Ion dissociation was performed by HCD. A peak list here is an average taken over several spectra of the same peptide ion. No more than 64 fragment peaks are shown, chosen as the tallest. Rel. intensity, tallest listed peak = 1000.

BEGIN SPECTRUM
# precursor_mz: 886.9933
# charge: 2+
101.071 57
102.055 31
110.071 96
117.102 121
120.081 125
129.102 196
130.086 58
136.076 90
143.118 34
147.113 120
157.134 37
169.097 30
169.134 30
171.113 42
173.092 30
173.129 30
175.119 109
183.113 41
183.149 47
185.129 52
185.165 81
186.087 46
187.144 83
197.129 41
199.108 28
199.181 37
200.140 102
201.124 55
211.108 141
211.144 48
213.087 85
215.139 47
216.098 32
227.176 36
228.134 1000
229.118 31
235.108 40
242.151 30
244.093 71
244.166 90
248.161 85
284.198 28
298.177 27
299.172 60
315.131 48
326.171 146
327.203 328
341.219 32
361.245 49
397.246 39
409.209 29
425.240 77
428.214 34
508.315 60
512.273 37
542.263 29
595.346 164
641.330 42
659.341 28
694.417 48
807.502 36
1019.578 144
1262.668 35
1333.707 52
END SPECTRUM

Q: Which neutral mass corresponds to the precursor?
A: In daltons, 1771.972, from (m/z − 1.00728) × 2.

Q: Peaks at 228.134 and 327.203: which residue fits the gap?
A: The residue matching the gap of 99.069 is valine (V), residue mass 99.068.

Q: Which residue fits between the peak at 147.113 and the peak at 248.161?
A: The two peaks differ by 101.048; this matches threonine (T), residue mass 101.048.

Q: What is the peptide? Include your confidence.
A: VQVIANEPDLVSFLTK (confidence 0.99)

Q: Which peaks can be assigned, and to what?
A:
101.071,imm Q
102.055,imm E
120.081,imm F
129.102,y1-H2O
130.086,y1-NH3
147.113,y1
157.134,internal IA-CO
185.129,internal IA
186.087,internal AN
187.144,internal LT-CO
197.129,internal LT-H2O
200.140,a2
201.124,internal DL-CO
211.108,b2-NH3
213.087,internal PD
215.139,internal LT
216.098,internal NE-CO
228.134,b2
229.118,internal DL
235.108,internal SF
244.093,internal NE
248.161,y2
284.198,internal VIA
299.172,internal IAN
315.131,internal ANE
326.171,internal PDL
327.203,b3
341.219,internal QVI
361.245,y3
425.240,internal PDLV
428.214,internal IANE
508.315,y4
512.273,internal PDLVS
595.346,y5
659.341,internal PDLVSF
694.417,y6
807.502,y7
1019.578,y9
1262.668,y11
1333.707,y12